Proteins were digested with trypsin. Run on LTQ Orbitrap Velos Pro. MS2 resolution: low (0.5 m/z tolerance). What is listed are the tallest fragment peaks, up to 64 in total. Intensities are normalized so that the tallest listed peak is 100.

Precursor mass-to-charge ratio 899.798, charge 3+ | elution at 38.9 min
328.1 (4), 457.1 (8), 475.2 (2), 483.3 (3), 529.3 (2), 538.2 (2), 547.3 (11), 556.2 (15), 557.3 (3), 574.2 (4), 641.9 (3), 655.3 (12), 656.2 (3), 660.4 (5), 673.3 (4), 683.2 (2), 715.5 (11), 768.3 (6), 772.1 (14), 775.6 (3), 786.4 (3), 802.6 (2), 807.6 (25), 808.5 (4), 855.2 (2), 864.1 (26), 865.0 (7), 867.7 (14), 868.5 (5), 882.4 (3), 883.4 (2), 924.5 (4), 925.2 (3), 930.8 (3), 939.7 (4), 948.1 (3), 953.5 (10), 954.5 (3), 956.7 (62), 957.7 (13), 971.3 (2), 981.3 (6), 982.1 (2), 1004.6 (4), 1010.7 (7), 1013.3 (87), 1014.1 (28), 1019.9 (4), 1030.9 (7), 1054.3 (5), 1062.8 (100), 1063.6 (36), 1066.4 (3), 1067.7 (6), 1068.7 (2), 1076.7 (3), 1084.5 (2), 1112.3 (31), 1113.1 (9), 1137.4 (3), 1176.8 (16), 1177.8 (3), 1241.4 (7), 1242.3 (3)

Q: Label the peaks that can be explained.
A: {"547.3": "y5+", "660.4": "y6+", "802.6": "y8+", "641.9": "y12++", "715.5": "y13++", "772.1": "y14++", "807.6": "y15++", "864.1": "y16++", "956.7": "y18++", "1013.3": "y19++", "1062.8": "y20++", "1112.3": "y21++", "1176.8": "y22++", "1241.4": "y23++", "475.2": "b4+", "574.2": "b5+", "673.3": "b6+", "786.4": "b7+", "971.3": "b9+", "1084.5": "b10+", "529.3": "y5-H2O+", "328.1": "b3-H2O+", "457.1": "b4-H2O+", "556.2": "b5-H2O+", "655.3": "b6-H2O+", "768.3": "b7-H2O+", "882.4": "b8-H2O+", "953.5": "b9-H2O+", "557.3": "b5-H2O+ isotope", "656.2": "b6-H2O+ isotope"}

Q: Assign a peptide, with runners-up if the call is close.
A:
1. ESEEVVLNALALM[Oxidation]ELTHAALPGM[Oxidation]VK 98%

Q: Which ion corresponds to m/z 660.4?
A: Identity of m/z 660.4: y6+ - the last 6 residues (LPGMVK), charge 1+.

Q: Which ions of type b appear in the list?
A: b4, b5, b6, b7, b9 and b10.

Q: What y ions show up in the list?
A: y5, y6, y8, y12, y13, y14, y15, y16, y18, y19, y20, y21, y22 and y23.

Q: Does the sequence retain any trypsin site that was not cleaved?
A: None present.